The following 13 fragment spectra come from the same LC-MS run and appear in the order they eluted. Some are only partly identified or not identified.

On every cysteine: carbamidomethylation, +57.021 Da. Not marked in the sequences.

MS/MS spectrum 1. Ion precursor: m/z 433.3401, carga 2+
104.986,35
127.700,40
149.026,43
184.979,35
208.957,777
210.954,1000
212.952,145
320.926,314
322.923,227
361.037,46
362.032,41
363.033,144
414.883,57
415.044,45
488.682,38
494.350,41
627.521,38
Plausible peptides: no peptide assigned

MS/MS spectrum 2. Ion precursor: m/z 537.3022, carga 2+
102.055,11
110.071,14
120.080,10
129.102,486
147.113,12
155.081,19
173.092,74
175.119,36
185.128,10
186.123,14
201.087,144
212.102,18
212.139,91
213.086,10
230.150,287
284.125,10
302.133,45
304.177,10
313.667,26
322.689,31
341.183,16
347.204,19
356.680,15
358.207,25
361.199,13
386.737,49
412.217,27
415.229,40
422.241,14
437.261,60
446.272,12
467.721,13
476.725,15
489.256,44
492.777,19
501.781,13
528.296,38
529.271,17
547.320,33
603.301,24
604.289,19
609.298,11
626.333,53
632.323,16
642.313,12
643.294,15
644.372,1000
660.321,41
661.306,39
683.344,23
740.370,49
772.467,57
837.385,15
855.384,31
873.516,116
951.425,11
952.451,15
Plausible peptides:
- EATKAITPSR: 65%
Peak assignments: 102.055: a1, 173.092: a2, 175.119: y1, 185.128: internal AI, 201.087: b2, 212.139: internal TK-H2O, 230.150: internal TK, 284.125: b3-H2O, 302.133: b3, 322.689: y6++, 358.207: b7++, 386.737: y7++, 412.217: b4-H2O, 437.261: y8++, 528.296: p-H2O++, 644.372: y6, 772.467: y7, 873.516: y8

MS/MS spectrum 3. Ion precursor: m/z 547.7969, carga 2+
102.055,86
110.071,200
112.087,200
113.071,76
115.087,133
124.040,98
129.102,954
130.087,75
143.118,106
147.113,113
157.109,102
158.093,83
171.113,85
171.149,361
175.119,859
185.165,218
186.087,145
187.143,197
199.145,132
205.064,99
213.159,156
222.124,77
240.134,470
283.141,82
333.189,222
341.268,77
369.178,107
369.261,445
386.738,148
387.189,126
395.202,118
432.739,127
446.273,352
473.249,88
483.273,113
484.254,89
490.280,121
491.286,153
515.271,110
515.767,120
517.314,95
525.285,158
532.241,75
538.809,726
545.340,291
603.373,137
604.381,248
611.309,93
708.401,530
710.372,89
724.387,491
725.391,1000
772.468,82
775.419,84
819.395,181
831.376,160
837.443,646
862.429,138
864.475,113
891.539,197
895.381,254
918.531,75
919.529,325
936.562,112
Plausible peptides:
- EKEYVIASR: 99%
Modifications: none
Precursor error: +2.3 ppm
Peak assignments: 102.055: a1, 112.087: imm. R-NH3, 157.109: y1-H2O, 158.093: y1-NH3, 175.119: y1, 240.134: b2-H2O, 333.189: y3, 369.178: b3-H2O, 387.189: b3, 446.273: y4, 483.273: y8++, 532.241: b4-H2O, 545.340: y5, 708.401: y6, 837.443: y7

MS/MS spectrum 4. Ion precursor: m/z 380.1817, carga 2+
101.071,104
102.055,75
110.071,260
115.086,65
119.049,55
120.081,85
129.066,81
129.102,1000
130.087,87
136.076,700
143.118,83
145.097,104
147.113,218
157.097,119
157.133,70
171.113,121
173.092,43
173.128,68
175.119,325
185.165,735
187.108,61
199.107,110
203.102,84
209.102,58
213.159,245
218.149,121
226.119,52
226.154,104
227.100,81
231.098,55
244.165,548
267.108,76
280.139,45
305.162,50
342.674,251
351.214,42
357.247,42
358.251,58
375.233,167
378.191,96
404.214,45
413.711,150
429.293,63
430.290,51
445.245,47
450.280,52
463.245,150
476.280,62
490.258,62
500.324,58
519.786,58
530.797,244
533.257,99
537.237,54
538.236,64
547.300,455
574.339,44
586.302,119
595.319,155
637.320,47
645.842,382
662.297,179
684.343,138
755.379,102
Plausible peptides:
- EPEEGAK: 65%
Peak assignments: 102.055: a1, 129.102: y1-H2O, 130.087: y1-NH3, 147.113: y1, 199.107: a2, 218.149: y2, 227.100: b2, 404.214: y4, 533.257: y5

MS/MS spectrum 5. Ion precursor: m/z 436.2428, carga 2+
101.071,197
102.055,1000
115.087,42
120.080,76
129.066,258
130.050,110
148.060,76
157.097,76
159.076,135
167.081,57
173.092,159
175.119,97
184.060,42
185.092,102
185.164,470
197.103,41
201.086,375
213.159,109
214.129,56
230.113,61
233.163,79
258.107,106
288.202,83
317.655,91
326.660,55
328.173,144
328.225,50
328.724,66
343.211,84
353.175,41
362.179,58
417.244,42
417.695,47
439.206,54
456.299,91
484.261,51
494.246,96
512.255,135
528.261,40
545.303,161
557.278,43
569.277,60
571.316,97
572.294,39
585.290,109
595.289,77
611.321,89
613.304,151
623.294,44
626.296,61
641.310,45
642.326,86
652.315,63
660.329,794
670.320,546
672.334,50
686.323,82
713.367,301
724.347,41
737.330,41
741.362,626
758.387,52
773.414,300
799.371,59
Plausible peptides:
- LFADHIR: 45%
Peak assignments: 120.080: imm. F, 175.119: y1, 233.163: a2, 288.202: y2, 611.321: y5, 741.362: y6-NH3, 758.387: y6

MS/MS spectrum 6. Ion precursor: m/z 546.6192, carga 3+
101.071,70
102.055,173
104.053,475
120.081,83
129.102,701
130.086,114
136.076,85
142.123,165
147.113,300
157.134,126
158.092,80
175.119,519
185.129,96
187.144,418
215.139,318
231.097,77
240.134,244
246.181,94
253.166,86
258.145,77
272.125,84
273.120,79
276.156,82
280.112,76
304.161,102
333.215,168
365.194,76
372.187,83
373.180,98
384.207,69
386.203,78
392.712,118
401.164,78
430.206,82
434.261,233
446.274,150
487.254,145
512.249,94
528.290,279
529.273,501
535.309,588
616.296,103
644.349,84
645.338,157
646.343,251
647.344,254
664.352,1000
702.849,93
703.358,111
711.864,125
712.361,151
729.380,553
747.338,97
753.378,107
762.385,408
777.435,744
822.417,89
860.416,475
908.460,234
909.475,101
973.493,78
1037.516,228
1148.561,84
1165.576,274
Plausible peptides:
- ITEKQEMLETTSVK picked at isotope +1: 90%
Modifications: none
Peak assignments: 101.071: imm. Q, 102.055: imm. E, 104.053: imm. M, 129.102: y1-H2O, 130.086: y1-NH3, 147.113: y1, 187.144: a2, 215.139: b2, 231.097: internal TE, 240.134: internal EK-H2O, 246.181: y2, 258.145: internal EK, 333.215: y3, 365.194: b6++, 386.203: internal EKQ, 434.261: y4, 487.254: b8++, 535.309: y5, 646.343: y6-H2O, 647.344: y11++, 664.352: y6, 702.849: y12-H2O++, 703.358: y12-NH3++, 711.864: y12++, 712.361: b6-NH3, 729.380: b6, 753.378: y13-H2O++, 762.385: y13++, 777.435: y7, 860.416: b7, 973.493: b8, 1037.516: y9, 1148.561: y10-NH3, 1165.576: y10

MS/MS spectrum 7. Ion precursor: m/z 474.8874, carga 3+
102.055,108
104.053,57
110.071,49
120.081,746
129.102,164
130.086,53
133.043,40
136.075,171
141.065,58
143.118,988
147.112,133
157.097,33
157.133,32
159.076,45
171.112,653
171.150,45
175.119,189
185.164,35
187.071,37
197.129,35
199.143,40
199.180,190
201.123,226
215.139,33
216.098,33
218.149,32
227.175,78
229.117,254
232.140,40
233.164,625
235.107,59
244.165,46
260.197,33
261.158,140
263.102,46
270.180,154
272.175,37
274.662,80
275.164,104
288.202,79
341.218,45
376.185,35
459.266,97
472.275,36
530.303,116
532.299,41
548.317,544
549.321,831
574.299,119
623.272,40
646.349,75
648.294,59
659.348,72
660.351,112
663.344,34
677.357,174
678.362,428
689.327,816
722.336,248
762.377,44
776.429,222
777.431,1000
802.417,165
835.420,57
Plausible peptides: none found

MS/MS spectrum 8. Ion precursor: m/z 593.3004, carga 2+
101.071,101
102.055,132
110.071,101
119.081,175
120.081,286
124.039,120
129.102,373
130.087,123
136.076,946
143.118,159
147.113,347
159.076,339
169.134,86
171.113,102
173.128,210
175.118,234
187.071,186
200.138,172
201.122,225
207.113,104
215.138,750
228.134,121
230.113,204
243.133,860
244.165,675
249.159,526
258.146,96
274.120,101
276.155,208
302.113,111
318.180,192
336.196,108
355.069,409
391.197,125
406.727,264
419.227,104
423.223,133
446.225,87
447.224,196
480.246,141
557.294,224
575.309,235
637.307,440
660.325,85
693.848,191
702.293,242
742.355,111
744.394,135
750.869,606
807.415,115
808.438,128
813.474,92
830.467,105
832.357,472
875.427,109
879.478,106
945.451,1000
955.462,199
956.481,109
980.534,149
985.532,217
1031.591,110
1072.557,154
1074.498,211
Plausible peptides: no peptide assigned

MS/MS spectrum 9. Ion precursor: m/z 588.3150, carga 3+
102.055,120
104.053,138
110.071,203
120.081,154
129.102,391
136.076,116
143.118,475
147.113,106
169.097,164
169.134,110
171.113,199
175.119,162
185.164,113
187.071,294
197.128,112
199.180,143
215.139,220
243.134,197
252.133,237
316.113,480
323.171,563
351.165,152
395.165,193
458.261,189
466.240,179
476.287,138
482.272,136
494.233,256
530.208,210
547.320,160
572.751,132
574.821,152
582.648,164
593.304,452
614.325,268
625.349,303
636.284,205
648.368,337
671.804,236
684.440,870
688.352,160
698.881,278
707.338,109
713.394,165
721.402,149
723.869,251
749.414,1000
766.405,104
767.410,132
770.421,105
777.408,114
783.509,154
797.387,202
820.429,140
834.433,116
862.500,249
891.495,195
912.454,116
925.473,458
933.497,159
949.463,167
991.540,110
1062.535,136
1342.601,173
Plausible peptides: not identified
Seems to contain ions of: ADEITTALTSR (2+, m/z 589.31): 175.119: y1, 187.071: b2, 316.113: b3, 547.320: y5, 648.368: y6, 749.414: y7, 862.500: y8, 991.540: y9

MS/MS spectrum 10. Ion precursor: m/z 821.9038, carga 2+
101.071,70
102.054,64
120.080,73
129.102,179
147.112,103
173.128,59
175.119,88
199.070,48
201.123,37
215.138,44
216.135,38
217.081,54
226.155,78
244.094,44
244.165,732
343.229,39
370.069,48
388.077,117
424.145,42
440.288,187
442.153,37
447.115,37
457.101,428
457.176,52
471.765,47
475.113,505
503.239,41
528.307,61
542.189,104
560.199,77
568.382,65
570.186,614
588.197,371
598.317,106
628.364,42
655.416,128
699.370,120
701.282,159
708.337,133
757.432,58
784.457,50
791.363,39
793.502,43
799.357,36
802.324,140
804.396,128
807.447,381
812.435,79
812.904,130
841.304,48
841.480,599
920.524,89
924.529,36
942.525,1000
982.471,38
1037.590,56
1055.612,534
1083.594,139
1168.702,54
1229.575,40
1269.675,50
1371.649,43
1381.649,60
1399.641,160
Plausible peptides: unknown

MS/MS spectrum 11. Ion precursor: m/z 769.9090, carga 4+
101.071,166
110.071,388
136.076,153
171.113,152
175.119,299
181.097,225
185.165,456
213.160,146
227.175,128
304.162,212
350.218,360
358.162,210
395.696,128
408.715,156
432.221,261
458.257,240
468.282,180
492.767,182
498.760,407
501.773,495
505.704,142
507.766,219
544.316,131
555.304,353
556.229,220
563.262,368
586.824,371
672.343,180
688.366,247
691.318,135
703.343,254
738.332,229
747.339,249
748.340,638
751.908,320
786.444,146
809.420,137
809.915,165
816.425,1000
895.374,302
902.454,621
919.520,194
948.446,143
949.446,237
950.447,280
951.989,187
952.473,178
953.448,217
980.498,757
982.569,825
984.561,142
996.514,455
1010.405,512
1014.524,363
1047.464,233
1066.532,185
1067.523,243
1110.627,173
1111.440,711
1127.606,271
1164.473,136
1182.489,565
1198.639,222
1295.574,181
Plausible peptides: no reliable match
Seems to contain ions of: IPSAVGYQPTLATDM(ox)GQMQER (3+, m/z 770.37): 175.119: y1, 304.162: y2, 432.221: y3, 468.282: b5, 563.262: y4, 688.366: b7, 691.318: y5, 748.340: y6, 816.425: b8, 895.374: y7, 1010.405: y8, 1014.524: b10, 1127.606: b11, 1182.489: y10, 1198.639: b12, 1295.574: y11

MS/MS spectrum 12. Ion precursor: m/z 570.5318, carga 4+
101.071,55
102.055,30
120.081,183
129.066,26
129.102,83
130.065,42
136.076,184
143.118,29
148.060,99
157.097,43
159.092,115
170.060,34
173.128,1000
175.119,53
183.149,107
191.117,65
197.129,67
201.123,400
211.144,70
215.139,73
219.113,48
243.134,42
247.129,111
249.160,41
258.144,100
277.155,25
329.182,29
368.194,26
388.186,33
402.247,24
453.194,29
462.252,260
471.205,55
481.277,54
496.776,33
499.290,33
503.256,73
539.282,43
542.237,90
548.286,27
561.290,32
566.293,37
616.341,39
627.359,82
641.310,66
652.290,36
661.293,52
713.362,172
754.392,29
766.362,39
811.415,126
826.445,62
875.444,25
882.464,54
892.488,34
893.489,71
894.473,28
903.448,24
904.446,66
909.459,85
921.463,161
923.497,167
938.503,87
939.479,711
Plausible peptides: no reliable match

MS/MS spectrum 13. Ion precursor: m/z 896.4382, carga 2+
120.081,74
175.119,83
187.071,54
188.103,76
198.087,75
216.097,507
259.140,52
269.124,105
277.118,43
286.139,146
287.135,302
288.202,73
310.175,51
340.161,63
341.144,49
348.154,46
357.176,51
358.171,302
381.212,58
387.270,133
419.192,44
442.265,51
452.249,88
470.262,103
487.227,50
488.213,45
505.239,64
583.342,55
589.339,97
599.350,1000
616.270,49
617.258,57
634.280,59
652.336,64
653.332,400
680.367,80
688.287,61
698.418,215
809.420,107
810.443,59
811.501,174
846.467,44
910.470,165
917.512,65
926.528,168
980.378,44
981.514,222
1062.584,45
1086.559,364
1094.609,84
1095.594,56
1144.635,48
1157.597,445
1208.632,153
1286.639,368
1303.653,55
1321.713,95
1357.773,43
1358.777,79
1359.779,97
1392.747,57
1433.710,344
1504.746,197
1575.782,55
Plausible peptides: no peptide assigned
Seems to contain ions of: EGVLALNLATGVPM(ox)VYK (2+, m/z 895.99): 187.071: b2, 286.139: b3, 310.175: y2, 470.262: b5, 583.342: b6, 653.332: y5, 809.420: y7, 910.470: y8, 981.514: y9, 1208.632: y11, 1321.713: y12, 1392.747: y13

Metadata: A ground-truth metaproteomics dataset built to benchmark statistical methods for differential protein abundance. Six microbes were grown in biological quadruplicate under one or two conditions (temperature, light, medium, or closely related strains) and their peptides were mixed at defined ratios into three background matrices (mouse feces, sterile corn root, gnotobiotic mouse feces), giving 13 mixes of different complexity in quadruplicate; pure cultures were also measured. Enzyme: trypsin. Mass spectrometer Orbitrap Exploris 480, fragmentation HCD.